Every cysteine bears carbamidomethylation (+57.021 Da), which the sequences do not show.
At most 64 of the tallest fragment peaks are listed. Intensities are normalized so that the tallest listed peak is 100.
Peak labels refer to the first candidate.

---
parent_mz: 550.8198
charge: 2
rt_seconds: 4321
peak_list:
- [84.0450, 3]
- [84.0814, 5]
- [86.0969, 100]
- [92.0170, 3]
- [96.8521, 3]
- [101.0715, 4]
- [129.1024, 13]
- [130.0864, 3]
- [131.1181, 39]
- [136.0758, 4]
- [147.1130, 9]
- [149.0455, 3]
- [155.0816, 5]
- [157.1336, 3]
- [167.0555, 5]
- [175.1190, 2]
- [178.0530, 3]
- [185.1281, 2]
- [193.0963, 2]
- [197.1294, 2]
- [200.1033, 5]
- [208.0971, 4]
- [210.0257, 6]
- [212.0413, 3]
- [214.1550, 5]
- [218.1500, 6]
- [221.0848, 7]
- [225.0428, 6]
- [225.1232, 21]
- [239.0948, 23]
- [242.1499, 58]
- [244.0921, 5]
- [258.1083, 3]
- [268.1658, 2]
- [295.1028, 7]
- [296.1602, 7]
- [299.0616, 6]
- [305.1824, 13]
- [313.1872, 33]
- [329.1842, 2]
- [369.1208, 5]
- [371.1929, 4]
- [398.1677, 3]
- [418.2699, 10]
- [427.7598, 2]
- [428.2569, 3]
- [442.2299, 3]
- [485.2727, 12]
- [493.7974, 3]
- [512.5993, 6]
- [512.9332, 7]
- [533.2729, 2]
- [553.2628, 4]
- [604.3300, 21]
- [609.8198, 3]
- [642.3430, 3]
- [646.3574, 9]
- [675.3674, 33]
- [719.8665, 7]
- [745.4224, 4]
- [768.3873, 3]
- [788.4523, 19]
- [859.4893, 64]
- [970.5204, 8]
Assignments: 147.1130 y1; 218.1500 y2; 305.1824 y3; 418.2699 y4; 604.3300 y6; 675.3674 y7; 788.4523 y8; 859.4893 y9; 242.1499 b2; 313.1872 b3; 129.1024 y1-H2O; 130.0864 y1-NH3; 329.1842 y7-H2O^2+; 970.5204 y10-NH3; 485.2727 y10-H2O^2+; 225.1232 b2-NH3; 296.1602 b3-NH3; 214.1550 a2; 157.1336 internal-AL-CO; 185.1281 internal-AL; 200.1033 internal-QA; 258.1083 internal-AGE; 371.1929 internal-LAGE; 84.0450 Imm-E-H2O; 84.0814 Imm-K-NH3; 86.0969 Imm-L/I; 101.0715 Imm-Q
Likeliest peptide: LQALAGELSAK [very strong, 99%]
Molecular formula: C48H85N13O16; Matched intensity: 69%; Backbone bonds with an ion: 8 of 10; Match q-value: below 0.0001; Species: Pseudomonas aeruginosa; Order not shown by the fragments: L1-Q2, G6-E7

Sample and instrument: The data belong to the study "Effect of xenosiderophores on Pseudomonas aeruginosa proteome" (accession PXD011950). The sample material stems from Pseudomonas aeruginosa PAO1. Conditions of this sample: strain: PAO1; material: cell lysate; medium: iron-starvation medium. The peptides result from digestion with trypsin. Source instrument: Q Exactive.